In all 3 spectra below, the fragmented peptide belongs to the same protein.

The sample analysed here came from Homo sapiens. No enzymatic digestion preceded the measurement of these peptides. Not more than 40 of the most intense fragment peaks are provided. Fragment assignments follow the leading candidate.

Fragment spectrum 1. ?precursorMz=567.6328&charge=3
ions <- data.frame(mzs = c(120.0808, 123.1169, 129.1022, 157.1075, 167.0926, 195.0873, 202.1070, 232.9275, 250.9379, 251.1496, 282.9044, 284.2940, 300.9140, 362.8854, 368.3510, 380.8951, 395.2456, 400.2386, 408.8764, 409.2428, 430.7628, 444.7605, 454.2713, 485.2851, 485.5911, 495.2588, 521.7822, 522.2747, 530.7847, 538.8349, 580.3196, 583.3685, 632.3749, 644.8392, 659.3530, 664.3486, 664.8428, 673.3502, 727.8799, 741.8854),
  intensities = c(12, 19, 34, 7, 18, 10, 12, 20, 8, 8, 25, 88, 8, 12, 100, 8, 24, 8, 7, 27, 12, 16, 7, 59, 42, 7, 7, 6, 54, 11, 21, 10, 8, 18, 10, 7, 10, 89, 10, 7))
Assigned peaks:
- b7-H2O 2+, 400.24
- b7 2+, 409.24
- b8 2+, 444.76
- b10-H2O 2+, 521.78
- b10-NH3 2+, 522.27
- b10 2+, 530.78
- b11 2+, 580.32
- b5, 583.37
- b12 2+, 644.84
- b13-H2O 2+, 664.35
- b13-NH3 2+, 664.84
- b13 2+, 673.35
- b14 2+, 741.89
Rank 1: RQKLGPHAGDVEGHLS (99%)

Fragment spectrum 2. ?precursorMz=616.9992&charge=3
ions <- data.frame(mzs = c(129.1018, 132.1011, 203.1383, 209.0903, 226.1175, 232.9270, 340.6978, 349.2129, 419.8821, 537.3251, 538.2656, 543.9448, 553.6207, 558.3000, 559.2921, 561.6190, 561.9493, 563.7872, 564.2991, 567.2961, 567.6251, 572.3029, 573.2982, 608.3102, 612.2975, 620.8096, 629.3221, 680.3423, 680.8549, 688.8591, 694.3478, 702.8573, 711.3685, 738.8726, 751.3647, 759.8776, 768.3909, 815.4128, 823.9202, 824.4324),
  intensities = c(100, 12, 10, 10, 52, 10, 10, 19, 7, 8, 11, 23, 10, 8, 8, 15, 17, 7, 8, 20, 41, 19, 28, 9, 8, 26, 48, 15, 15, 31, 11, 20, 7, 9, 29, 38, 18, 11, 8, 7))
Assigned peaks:
- y1, 132.10
- y2, 203.14
- b5-NH3 2+, 340.70
- b5 2+, 349.21
- b9-NH3 2+, 563.79
- b9 2+, 572.30
- b10-NH3 2+, 620.81
- b10 2+, 629.32
- b11-NH3 2+, 694.35
- b11 2+, 702.86
- b12-NH3 2+, 751.36
- b12 2+, 759.88
- b13-NH3 2+, 815.41
- b13 2+, 823.92
Rank 1: RRRVEPYGENFNKAL (99%)

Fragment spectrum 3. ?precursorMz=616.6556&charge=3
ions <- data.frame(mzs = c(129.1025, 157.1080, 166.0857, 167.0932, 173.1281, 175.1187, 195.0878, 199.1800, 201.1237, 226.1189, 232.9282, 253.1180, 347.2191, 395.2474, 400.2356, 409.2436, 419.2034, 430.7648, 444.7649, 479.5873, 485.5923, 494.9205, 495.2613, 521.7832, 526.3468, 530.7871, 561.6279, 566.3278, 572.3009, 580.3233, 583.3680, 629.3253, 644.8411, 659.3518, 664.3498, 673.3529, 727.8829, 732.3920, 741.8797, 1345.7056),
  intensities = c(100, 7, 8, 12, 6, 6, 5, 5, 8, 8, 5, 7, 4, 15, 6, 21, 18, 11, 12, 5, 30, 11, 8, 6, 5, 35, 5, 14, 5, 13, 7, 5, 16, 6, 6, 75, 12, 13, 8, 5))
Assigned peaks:
- y1, 166.09
- int GH-CO, 167.09
- int LS-CO, 173.13
- int GH, 195.09
- int LS, 201.12
- y2, 253.12
- b3-H2O, 395.25
- b7-H2O 2+, 400.24
- b7 2+, 409.24
- b8 2+, 444.76
- b10-H2O 2+, 521.78
- b4, 526.35
- b10 2+, 530.79
- b11 2+, 580.32
- b5, 583.37
- b12 2+, 644.84
- b13-H2O 2+, 664.35
- b13 2+, 673.35
- b14 2+, 741.88
- b13, 1345.71
Rank 1: RQKLGPHAGDVEGHLSF (99%)

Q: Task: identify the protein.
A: Apolipoprotein A-IV (APOA4, P06727).

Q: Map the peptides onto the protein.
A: RRRVEPYGENFNKAL (304-318), RQKLGPHAGDVEGHLS (326-341), RQKLGPHAGDVEGHLSF (326-342).

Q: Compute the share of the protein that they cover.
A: Coverage = 32/396 residues = 8%.